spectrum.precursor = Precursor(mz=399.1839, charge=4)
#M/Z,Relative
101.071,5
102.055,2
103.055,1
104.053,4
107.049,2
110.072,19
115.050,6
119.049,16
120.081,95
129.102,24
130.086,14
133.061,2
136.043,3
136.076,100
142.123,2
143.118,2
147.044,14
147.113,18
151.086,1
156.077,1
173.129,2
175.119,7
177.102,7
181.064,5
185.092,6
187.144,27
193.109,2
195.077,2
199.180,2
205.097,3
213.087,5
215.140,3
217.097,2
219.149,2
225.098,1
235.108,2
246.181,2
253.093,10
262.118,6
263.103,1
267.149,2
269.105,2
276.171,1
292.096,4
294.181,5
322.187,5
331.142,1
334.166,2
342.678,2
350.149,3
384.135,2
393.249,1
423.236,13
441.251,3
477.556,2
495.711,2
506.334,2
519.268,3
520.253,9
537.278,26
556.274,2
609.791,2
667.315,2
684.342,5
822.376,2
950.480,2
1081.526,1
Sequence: YPDHMKQ[+0.9840]HDFFK
Probability: 98%
Alternatives: none
Modified residues: deamidation on Q7
Chemical formula: C74H100N18O20S
Calculated mass: 1592.7082 Da
Mass error: -1.1 ppm
Backbone bonds with an ion: 10 of 11
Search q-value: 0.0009
Order taken from the database: Q7-H8
Marked peaks: 104.053 is imm. M, 110.072 is imm. H, 120.081 is imm. F, 129.102 is y(1)-H2O, 130.086 is y(1)-NH3, 136.076 is imm. Y, 147.113 is y(1), 185.092 is int. PD-CO, 213.087 is int. PD, 225.098 is int. DH-CO, 235.108 is int. DF-CO, 253.093 is int. DH, 263.103 is int. DF, 269.105 is int. HM, 276.171 is y(2)-H2O, 294.181 is y(2), 350.149 is int. PDH, 384.135 is int. DHM, 441.251 is y(3), 477.556 is y(11) 3+, 556.274 is y(4), 609.791 is y(9) 2+, 667.315 is y(10) 2+, 822.376 is y(6), 950.480 is y(7), 1081.526 is y(8)

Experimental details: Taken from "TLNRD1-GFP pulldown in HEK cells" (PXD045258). Species of origin: Homo sapiens. Recorded for this sample: strain: HEK293T; material: cell lysate; genotype: transient expression of GFP-TLNRD1; treatment: GFP-TLNRD1 bait; medium: DMEM with 10% fetal bovine serum; extract: GFP-Trap pulldown. Enzymatic digestion was performed using trypsin. MS2 spectra: HCD, acquired on Orbitrap Fusion Lumos.